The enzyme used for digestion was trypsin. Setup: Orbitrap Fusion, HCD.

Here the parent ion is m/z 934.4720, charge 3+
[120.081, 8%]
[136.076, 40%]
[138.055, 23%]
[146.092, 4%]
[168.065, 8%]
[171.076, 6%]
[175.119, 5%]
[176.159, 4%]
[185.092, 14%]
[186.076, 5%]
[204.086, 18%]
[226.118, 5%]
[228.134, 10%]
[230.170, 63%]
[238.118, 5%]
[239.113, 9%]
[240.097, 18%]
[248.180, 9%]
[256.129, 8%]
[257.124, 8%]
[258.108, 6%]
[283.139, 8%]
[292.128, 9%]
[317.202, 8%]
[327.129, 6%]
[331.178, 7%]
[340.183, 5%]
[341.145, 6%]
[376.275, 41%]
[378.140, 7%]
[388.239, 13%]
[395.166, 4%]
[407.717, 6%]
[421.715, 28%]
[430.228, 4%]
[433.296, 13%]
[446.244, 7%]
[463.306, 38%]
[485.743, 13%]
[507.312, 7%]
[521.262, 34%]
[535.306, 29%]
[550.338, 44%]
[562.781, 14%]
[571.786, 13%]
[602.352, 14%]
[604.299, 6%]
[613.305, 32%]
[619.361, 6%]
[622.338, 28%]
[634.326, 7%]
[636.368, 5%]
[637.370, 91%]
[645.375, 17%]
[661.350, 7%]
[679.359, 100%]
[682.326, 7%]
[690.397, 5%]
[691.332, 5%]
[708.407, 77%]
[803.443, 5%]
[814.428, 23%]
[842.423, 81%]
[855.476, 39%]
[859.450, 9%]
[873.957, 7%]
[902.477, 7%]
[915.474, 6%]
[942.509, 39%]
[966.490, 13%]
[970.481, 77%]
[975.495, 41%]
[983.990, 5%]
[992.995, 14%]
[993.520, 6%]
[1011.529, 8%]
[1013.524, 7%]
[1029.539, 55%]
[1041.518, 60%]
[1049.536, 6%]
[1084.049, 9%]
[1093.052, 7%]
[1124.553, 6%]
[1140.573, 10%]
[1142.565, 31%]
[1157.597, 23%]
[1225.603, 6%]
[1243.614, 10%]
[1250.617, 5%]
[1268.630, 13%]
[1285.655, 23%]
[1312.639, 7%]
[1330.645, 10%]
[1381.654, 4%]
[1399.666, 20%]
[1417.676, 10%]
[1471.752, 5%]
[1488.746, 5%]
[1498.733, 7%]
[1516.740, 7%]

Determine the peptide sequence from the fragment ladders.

For the precursor at m/z 934.4720 in charge state 3+, the neutral mass is 2800.394 Da.

The y ladder begins at 19.018 (water plus a proton) and is read from the C-terminus:
y1 376.275: +357.257 = K(+229.16)
y2 463.306: +87.031 = S
y3 550.338: +87.032 = S
y4 637.370: +87.032 = S
y5 708.407: +71.037 = A
y6 855.476: +147.069 = F
y7 942.509: +87.033 = S
y8 1029.539: +87.030 = S
y9 1157.597: +128.058 = Q
y10 1285.655: +128.058 = Q
y? 1471.752: +186.097 = a mass that would fit W, or S + V
Mass difference, last y ion to MH+: 1329.65 = unidentified residues

b ladder as read from the N-terminus, with a proton (1.007) as the base:
b1 317.202: +316.195 = S with the terminal +229.16
b2 388.239: +71.037 = A
b3 535.306: +147.067 = F
b4 622.338: +87.032 = S
b5 679.359: +57.021 = G
b6 842.423: +163.064 = Y
b7 970.481: +128.058 = Q
b8 1041.518: +71.037 = A
b9 1142.565: +101.047 = T
b10 1243.614: +101.049 = T
b11 1330.645: +87.031 = S
b12 1417.676: +87.031 = S
b13 1516.740: +99.064 = V

Match = (+229.16)-SAFSGYQATTSSVQQSSFASSSK(+229.16), mass (calc.) = 2800.392 Da.

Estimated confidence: 99%
Matched peaks: 120.08 F immonium; 136.08 Y immonium; 228.13 VQ internal; 230.17 tag ion; 257.12 QQ internal; 292.13 YQ internal; 317.20 b1; 376.28 y1; 388.24 b2; 463.31 y2; 507.31 a3; 535.31 b3; 550.34 y3; 619.36 y4-H2O; 622.34 b4; 634.33 y10-H2O++; 637.37 y4; 661.35 b5-H2O; 679.36 b5; 690.40 y5-H2O; 708.41 y5; 814.43 a6; 842.42 b6; 855.48 y6; 942.51 y7; 970.48 b7; 1011.53 y8-H2O; 1013.52 a8; 1029.54 y8; 1041.52 b8; 1124.55 b9-H2O; 1140.57 y9-NH3; 1142.57 b9; 1157.60 y9; 1225.60 b10-H2O; 1243.61 b10; 1268.63 y10-NH3; 1285.66 y10; 1312.64 b11-H2O; 1330.65 b11; 1399.67 b12-H2O; 1417.68 b12; 1471.75 y12; 1488.75 a13; 1498.73 b13-H2O; 1516.74 b13